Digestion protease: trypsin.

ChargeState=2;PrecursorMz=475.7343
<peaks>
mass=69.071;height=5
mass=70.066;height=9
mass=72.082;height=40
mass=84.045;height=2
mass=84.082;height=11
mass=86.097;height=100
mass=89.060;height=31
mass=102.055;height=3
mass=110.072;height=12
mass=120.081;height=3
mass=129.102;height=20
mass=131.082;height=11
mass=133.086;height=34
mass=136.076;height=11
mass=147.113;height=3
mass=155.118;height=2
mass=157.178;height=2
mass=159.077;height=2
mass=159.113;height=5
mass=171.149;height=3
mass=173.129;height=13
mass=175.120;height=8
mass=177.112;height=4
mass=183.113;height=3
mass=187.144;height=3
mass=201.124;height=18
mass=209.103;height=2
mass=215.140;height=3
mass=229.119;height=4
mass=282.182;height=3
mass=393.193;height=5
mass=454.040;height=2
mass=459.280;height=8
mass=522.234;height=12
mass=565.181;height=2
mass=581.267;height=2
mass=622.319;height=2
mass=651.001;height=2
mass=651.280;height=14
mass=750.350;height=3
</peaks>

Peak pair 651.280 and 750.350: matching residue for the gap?
Delta = 99.070; match: valine (V) (residue mass 99.068).

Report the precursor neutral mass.
With 1.00728 as the proton mass, (m/z − 1.00728) × 2 = 949.454 Da.

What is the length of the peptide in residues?
The peptide is 8 residues long.

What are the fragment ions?
175.120 y1 +R | 393.193 y3 +SM | 522.234 y4 +E | 651.280 y5 +E | 750.350 y6 +V | 201.124 b2 +IS | 183.113 b2-H2O | 282.182 b3-H2O | 173.129 a2 | 229.119 internal-VE | 72.082 immonium V | 84.045 immonium E-H2O | 86.097 immonium L/I | 102.055 immonium E

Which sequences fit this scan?
  ISVEESMR (0.99)

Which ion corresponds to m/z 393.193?
m/z: 393.193 | Ion: y3 | Description: the last 3 residues (SMR), charge 1+

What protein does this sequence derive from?
UDP-glucose 4-epimerase (B0X64_02015, A0A4Y4TRQ4, Helicobacter pylori), residues 89 to 96; the same sequence is also encoded elsewhere (other genes: 5).

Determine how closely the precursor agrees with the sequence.
The calculated m/z is 475.7342, so the error is +0.2 ppm.